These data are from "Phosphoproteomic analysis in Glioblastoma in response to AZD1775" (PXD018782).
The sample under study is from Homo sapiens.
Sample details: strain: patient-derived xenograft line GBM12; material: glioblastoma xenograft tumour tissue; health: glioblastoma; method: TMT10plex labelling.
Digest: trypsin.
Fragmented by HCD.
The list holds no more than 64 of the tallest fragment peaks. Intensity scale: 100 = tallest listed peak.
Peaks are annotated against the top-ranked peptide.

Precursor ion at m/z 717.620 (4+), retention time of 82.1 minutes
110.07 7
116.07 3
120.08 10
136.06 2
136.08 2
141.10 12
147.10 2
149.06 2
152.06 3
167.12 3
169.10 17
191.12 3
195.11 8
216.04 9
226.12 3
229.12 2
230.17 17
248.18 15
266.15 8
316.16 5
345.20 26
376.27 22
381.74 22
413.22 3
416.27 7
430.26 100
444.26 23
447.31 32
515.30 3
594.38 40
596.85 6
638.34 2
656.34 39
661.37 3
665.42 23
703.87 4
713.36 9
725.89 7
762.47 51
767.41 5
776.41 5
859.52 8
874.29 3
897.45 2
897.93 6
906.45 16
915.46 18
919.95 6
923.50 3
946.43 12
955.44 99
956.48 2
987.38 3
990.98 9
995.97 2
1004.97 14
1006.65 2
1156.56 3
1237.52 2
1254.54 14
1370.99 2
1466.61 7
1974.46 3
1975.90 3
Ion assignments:
mz,ion
120.08,F immonium
136.08,Y immonium
141.10,internal-PA-CO
167.12,internal-PP-CO
169.10,internal-PA
195.11,internal-PP
216.04,Y(ph) immonium
230.17,tag ion
266.15,internal-PPA
316.16,internal-PAF
345.20,b1
376.27,y1
381.74,y5++
413.22,internal-PPAF
416.27,a2
430.26,y6++
444.26,b2
447.31,y2
594.38,y3
596.85,b9++
638.34,b4-H2O
656.34,b4
661.37,b10++
665.42,y4
713.36,b5
725.89,b11++
762.47,y5
767.41,b12-H2O++
776.41,b12++
859.52,y6
897.93,b13++
923.50,b7
946.43,b14-H2O++
955.44,b14++
956.48,precursor+++
995.97,b15-H2O++
1004.97,b15++
Likeliest peptide: (tmt)-DVPDGPLLREETY(ph)DVPPAFAK(tmt)
Confidence in the match: 80%
Other contenders: (tmt)-DVPDGPLLREET(ph)YDVPPAFAK(tmt) (15%)
Protein: Breast cancer anti-estrogen resistance protein 1 (BCAR1, P56945) | Location: 315-335